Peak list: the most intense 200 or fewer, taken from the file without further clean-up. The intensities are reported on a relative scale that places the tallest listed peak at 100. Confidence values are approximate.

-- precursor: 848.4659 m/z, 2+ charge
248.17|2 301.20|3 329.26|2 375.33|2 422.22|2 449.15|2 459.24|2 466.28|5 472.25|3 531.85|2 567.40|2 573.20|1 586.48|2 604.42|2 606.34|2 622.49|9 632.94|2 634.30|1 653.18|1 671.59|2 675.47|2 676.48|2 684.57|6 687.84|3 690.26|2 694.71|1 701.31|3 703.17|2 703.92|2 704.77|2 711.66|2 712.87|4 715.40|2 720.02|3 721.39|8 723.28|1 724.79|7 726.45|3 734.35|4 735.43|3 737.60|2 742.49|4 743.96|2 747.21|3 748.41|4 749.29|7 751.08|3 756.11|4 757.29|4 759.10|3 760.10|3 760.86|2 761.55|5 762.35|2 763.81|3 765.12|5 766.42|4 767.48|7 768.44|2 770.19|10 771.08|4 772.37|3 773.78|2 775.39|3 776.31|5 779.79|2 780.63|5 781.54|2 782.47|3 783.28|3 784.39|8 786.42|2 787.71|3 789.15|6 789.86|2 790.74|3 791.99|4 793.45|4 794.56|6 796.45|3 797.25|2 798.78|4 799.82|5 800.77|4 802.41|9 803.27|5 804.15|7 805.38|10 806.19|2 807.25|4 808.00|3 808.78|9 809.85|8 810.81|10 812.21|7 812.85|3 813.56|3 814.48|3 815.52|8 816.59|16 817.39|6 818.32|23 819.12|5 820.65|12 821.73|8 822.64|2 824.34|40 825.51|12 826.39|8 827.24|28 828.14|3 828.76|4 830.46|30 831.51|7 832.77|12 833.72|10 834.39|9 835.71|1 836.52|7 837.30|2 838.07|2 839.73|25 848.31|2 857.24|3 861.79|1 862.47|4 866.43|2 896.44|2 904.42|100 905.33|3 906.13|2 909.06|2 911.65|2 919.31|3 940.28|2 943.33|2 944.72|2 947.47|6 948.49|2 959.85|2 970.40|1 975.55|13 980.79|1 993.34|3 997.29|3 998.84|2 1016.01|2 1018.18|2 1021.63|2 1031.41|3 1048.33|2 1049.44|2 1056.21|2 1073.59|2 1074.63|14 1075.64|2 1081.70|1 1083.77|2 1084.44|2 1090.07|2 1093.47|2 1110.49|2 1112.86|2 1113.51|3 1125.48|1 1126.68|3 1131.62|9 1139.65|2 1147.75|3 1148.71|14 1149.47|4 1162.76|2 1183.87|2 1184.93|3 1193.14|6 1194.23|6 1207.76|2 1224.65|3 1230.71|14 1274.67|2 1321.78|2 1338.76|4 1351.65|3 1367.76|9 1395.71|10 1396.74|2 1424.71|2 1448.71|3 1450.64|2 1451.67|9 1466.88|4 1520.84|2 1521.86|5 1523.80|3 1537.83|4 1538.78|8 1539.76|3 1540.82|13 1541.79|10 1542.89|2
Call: (+229.16)-AGNNM(+31.99)LLVGVHGPR
Conf.: fairly high, 90%
Calculated monoisotopic mass: 1694.9089 Da
Intensity explained: 16%
Backbone bonds with an ion: 11 of 13
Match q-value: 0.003
From protein: Filamin-A (FLNA, P21333)
Position in protein: 2585-2598
Species: Homo sapiens
Measured neutral mass: 1694.917 Da
Stretches of unproven order: N4-M5, G12-P13
Identified fragments: y3 at 329.26; y4 at 466.28; y6 at 622.49; y11 at 1224.65; y12 at 1338.76; y13 at 1395.71; b1 at 301.20; b3 at 472.25; b5 at 749.29; b6 at 862.47; b7 at 975.55; b8 at 1074.63; b9 at 1131.62; b10 at 1230.71; b11 at 1367.76; b13 at 1521.86; y7 or a5 at 721.39; y8 or a6 at 834.39; precursor-H2O^2 at 839.73; b8+i at 1075.64; y13+i at 1396.74

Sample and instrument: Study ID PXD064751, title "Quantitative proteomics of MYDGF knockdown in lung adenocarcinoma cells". Sample organism: Homo sapiens. The proteins were cleaved with trypsin. Instrument: Orbitrap Fusion Lumos (fragmentation by CID). Fragments were measured at unit resolution, so match them within 0.5 m/z.